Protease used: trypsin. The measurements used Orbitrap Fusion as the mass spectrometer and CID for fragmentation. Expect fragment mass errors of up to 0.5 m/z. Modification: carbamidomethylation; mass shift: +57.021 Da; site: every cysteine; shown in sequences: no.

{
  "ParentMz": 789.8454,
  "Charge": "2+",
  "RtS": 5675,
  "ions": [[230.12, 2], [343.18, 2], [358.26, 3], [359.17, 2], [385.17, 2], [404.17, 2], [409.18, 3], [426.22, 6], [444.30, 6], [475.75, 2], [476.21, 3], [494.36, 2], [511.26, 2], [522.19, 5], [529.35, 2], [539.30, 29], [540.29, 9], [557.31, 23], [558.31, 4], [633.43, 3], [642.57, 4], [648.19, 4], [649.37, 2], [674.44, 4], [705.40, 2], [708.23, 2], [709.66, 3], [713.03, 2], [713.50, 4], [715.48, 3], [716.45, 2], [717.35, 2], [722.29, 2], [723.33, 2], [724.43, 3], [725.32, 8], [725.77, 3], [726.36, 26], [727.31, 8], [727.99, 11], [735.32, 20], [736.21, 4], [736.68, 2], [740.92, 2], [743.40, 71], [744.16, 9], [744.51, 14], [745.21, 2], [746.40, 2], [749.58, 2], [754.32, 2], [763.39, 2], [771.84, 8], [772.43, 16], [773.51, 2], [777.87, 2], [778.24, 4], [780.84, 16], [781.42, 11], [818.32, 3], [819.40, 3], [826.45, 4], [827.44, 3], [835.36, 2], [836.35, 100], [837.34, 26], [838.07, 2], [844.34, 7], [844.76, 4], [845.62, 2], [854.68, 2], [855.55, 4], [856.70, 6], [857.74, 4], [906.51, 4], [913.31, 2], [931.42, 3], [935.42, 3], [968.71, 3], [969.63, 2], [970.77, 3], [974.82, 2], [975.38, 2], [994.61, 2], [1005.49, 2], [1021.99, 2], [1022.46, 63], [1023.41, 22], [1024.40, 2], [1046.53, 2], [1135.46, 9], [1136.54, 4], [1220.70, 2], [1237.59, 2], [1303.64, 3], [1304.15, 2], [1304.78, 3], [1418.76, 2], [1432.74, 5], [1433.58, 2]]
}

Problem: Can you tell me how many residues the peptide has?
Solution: It contains 13 residues.

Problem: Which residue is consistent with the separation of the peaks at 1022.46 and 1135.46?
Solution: Taking the difference yields 113.00, in agreement with leucine or isoleucine (L/I), residue mass 113.08.

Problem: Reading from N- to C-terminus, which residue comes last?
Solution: Glutamine (Q)

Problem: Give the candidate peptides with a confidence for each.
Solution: DNLTLWTSDEQEQ (confident, 99%)

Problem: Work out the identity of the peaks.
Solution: 836.35 is y7+ | 743.40 is b6+ | 1022.46 is y8+ | 539.30 is b5-H2O+ | 837.34 is y7+ isotope | 726.36 is b6-NH3+ | 557.31 is b5+ | 1023.41 is y8+ isotope | 735.32 is y6+ | 780.84 is p-H2O++ | 1135.46 is y9+ | 725.32 is b6-H2O+ | 727.31 is b6-NH3+ isotope | 426.22 is b4-H2O+ | 444.30 is b4+ | 1432.74 is b12+ | 1136.54 is y9+ isotope | 736.21 is y6+ isotope | 648.19 is y5+ | 826.45 is b7-H2O+ | 558.31 is b5+ isotope | 1303.64 is b11+ | 931.42 is b8+ | 818.32 is y7-H2O+ | 717.35 is y6-H2O+ | 343.18 is b3+ | 1433.58 is b12+ isotope | 529.35 is a5+ | 230.12 is b2+ | 404.17 is y3+ | 1046.53 is b9+ | 649.37 is y5+ isotope

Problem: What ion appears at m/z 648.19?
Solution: At m/z 648.19 the ion is y5+, which denotes the last 5 residues (DEQEQ), charge 1+.

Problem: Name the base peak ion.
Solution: The peak at m/z 836.35 is y7+: the last 7 residues (TSDEQEQ), charge 1+.

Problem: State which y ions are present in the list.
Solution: y3, y5, y6, y7, y8 and y9.

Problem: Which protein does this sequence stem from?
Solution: 14-3-3 domain-containing protein (AB1Y20_016960, A0AB34IBP5), residues 228 to 240.